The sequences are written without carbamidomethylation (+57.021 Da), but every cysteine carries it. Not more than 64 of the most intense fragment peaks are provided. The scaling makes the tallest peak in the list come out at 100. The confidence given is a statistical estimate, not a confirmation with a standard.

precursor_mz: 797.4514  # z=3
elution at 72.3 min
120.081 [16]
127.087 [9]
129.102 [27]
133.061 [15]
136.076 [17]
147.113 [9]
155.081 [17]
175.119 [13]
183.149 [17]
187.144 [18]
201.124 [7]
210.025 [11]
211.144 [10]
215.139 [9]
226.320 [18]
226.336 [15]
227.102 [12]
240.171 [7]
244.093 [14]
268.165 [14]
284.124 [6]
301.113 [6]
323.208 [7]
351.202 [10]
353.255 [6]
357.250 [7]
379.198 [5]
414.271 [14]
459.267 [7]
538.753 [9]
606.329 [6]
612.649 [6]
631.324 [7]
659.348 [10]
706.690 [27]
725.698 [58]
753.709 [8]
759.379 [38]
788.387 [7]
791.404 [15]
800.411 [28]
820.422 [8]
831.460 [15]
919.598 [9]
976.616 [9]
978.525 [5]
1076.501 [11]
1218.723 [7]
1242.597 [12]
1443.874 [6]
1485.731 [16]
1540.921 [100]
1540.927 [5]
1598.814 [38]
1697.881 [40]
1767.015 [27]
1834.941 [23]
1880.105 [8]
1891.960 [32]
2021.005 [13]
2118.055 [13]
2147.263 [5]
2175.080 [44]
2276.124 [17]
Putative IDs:
  DQGPILPEPPKNQGPPVVLGPIK | 0.99
Calculated monoisotopic mass: 2389.3369 Da
Matched intensity: 28%
Bonds covered: 12 of 22
Protein: Microtubule-associated protein 6 (Map6, Q63560)
Protein's organism: Rattus norvegicus
Neutral mass: 2389.332 Da
Order not shown by the fragments: D1-Q2, P4-I5, P7-E8, P10-K11, N12-Q13, P15-L19, P21-I22
Assignments: y1-H2O (129.102) | y1 (147.113) | b2 (244.093) | internal GPI (268.165) | b3 (301.113) | internal PPK (323.208) | internal GPPV (351.202) | y3 (357.250) | y4 (414.271) | b6-H2O (606.329) | y9 (919.598) | y10 (976.616) | y12 (1218.723) | y14 (1443.874) | y15 (1540.921) | y17 (1767.015) | y18 (1880.105) | y21 (2147.263)

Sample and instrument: The specimen is from Rattus norvegicus. The study asks how androgen deprivation by orchiectomy changes the visual cortex proteome of male Brown Norway rats. It also tests whether brain-targeted estradiol delivery from DHED prodrug eye drops reverses these changes. The discovery comparison is intact (naive) versus orchiectomized rats, n=5 each; a second set compares orchiectomized rats given DHED or vehicle eye drops for 21 days. Experimental condition: strain: Brown Norway; material: visual cortex. The enzyme used for digestion was trypsin. The instrument used was Orbitrap Exploris 480.